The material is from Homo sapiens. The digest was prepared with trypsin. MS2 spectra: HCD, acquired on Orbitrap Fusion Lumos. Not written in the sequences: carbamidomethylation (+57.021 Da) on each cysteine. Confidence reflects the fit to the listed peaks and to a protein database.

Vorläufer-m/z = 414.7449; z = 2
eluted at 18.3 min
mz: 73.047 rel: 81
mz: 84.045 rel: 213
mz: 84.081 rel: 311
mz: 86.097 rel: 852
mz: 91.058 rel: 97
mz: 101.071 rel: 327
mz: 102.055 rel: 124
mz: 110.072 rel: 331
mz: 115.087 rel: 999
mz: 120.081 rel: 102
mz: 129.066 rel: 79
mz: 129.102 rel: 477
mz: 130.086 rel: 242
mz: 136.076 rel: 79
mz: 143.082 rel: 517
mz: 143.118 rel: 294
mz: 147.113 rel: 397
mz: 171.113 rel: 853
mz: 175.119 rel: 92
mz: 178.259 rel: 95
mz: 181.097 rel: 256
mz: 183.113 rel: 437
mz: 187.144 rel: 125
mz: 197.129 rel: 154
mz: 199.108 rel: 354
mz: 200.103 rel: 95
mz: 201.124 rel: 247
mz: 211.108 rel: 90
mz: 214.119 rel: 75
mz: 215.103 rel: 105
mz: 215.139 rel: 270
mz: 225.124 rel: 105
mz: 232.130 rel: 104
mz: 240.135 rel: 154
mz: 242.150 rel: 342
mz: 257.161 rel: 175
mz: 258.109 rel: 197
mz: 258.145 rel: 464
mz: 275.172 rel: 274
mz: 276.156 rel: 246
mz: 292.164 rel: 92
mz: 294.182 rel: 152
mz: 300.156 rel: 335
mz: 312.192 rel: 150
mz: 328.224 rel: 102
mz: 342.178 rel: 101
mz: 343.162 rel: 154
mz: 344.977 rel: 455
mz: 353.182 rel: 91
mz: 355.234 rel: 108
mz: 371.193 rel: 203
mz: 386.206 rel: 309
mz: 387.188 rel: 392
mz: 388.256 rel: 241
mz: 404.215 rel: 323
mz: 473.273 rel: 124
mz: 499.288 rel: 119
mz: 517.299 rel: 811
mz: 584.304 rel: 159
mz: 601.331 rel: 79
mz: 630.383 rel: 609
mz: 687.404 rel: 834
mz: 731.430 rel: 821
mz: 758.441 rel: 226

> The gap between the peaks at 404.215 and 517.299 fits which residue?
Measured gap 113.084 versus residue mass 113.084: a match to leucine or isoleucine (L/I).

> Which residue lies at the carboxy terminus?
K = lysine.

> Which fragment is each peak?
- imm E-H2O, 84.045
- imm K-NH3, 84.081
- imm L/I, 86.097
- imm Q, 101.071
- imm E, 102.055
- y1-H2O, 129.102
- y1-NH3, 130.086
- y1, 147.113
- a2, 171.113
- b2-H2O, 181.097
- int(TL-CO), 187.144
- int(TL-H2O), 197.129
- b2, 199.108
- int(TL), 215.139
- int(IQ), 242.150
- int(QE), 258.109
- y2-H2O, 258.145
- y2, 276.156
- b3-H2O, 294.182
- b3, 312.192
- int(TLI), 328.224
- int(IQE-H2O), 353.182
- int(LIQ), 355.234
- int(IQE), 371.193
- y3-H2O, 386.206
- y3-NH3, 387.188
- y3, 404.215
- y4-H2O, 499.288
- y4, 517.299
- y5, 630.383
- y6, 731.430

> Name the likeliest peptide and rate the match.
PTLIQEK, 99%

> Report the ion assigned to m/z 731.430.
The peak at m/z 731.430 is assigned to y6, which represents the last 6 residues (TLIQEK), charge 1+.

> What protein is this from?
Probable ATP-dependent RNA helicase DDX56 (DDX56, Q9NY93), residues 30 to 36.

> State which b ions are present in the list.
b2 and b3.